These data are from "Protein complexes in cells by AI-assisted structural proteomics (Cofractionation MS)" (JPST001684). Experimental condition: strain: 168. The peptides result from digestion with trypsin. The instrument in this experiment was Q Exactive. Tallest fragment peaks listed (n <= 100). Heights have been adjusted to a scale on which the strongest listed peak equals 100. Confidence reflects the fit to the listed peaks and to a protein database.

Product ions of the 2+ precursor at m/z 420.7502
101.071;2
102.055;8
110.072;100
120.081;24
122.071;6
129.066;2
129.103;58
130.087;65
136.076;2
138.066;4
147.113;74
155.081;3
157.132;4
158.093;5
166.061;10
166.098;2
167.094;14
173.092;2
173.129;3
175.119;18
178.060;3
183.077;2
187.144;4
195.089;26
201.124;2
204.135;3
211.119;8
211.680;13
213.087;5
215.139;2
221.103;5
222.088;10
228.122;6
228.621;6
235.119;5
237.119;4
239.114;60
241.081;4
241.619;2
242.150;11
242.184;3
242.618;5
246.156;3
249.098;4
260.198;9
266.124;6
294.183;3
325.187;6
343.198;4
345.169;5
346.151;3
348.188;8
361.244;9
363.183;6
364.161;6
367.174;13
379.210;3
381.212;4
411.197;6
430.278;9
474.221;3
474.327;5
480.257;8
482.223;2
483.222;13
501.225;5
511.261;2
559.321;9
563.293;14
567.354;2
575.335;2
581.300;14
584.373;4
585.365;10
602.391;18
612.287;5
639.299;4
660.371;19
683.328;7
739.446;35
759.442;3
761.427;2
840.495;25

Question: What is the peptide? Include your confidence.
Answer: THQLTIK - high, 99%

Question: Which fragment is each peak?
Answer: 101.07 Q immonium; 110.07 H immonium; 129.10 y1-H2O; 130.09 y1-NH3; 147.11 y1; 187.14 internal LT-CO; 211.12 a2; 215.14 internal LT; 221.10 b2-H2O; 239.11 b2; 242.15 internal QL; 260.20 y2; 266.12 internal HQ; 325.19 internal QLT-H2O; 343.20 internal QLT; 361.24 y3; 367.17 b3; 379.21 internal HQL; 474.33 y4; 480.26 b4; 563.29 b5-H2O; 581.30 b5; 584.37 y5-H2O; 585.37 y5-NH3; 602.39 y5; 739.45 y6; 840.50 prec

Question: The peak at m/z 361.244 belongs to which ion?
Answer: Ion: y3. m/z: 361.244. Corresponds to the last 3 residues (TIK), charge 1+.